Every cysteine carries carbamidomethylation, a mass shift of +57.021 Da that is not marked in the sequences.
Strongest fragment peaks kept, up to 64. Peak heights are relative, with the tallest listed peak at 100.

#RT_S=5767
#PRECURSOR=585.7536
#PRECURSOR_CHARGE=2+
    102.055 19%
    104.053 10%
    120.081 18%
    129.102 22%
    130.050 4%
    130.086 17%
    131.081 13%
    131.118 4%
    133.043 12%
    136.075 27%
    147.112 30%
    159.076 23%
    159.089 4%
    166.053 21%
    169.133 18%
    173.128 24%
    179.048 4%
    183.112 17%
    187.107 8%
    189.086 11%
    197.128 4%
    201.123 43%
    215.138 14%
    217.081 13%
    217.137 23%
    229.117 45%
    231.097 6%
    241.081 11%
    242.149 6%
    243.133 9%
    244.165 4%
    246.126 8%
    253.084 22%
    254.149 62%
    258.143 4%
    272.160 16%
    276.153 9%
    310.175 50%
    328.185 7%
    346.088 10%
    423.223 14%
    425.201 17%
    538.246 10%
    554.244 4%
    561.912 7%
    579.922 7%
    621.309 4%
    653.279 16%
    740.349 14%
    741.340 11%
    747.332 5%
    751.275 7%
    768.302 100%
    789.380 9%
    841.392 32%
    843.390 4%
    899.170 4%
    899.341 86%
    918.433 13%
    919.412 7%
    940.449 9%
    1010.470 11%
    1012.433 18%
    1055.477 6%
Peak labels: [(147.112, "y1"), (276.153, "y2"), (423.223, "y3"), (538.246, "y4"), (653.279, "y5"), (768.302, "y6"), (899.341, "y7"), (1012.433, "y8"), (159.076, "b2"), (272.160, "b3"), (129.102, "y1-H2O"), (130.086, "y1-NH3"), (258.143, "y2-H2O"), (751.275, "y6-NH3"), (254.149, "b3-H2O"), (131.081, "a2"), (244.165, "a3"), (173.128, "internal-SL-CO"), (183.112, "internal-SL-H2O"), (201.123, "internal-SL"), (346.088, "internal-N[+0.9840]DD"), (102.055, "imm. E"), (104.053, "imm. M"), (120.081, "imm. F")]
Ranked matches: {"ASLMN[+0.9840]DDFEK": "99%"}
PTMs: deamidation on N5
Calculated mass: 1169.4911 Da
Precursor error: +1.4 ppm
Bond coverage: 8 of 9
Measured neutral mass: 1169.493 Da
Order not shown by the fragments: A1-S2

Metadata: The sample comes from Homo sapiens. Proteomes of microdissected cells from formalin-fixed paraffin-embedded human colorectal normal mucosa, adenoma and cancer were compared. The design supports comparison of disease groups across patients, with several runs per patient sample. Conditions of this sample: material: colorectal tissue, microdissected cells (FFPE); clinical group: normal mucosa. Digested with trypsin. The data were collected using HCD fragmentation.